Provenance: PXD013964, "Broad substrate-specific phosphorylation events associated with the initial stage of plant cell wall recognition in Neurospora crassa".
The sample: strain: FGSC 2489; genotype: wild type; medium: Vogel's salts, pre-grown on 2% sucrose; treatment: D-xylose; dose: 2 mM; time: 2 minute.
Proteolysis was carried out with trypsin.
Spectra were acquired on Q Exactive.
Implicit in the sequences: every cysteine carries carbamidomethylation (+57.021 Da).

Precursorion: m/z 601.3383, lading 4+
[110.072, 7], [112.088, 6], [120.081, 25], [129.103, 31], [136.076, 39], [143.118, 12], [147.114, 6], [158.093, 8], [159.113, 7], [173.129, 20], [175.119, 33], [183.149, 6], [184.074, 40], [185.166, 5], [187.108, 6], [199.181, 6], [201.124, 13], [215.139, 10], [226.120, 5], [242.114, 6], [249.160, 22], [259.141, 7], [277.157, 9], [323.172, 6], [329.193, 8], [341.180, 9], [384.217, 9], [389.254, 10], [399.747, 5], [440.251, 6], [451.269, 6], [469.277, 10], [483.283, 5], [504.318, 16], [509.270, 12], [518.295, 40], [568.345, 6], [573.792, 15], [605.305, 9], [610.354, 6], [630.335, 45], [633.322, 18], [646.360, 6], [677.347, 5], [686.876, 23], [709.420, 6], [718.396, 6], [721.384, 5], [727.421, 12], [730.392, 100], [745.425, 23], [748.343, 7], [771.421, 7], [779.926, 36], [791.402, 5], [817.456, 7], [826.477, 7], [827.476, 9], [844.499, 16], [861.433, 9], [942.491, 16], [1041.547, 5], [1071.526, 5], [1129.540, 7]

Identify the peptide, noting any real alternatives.
- YLKVPGSVVSLIERLDDELTR	0.99

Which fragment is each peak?
y1 +R: 175.12
y3 +LT: 389.25
y4 +E: 518.30
y5 +D: 633.32
y6 +D: 748.34
y7 +L: 861.43
y8++ +R: 509.27
y9++ +E: 573.79
y10++ +I: 630.34
y11++ +L: 686.88
y12++ +S: 730.39
y13++ +V: 779.93
b2 +YL: 277.16
b4 +KV: 504.32
b7 +PGS: 745.43
b8 +V: 844.50
y1-NH3: 158.09
y9-NH3: 1129.54
y12-H2O++: 721.38
b2-H2O: 259.14
b7-H2O: 727.42
b8-H2O: 826.48
a2: 249.16
int. SV-CO: 159.11
int. SL-CO: 173.13
int. SV: 187.11
int. SL: 201.12
int. LT: 215.14
int. PGS: 242.11
int. VPGS: 341.18
int. PGSVV: 440.25
immonium R-NH3: 112.09
immonium Y: 136.08

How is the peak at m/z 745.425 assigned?
Peak at m/z 745.425, assigned b7: the first 7 residues (YLKVPGS), charge 1+.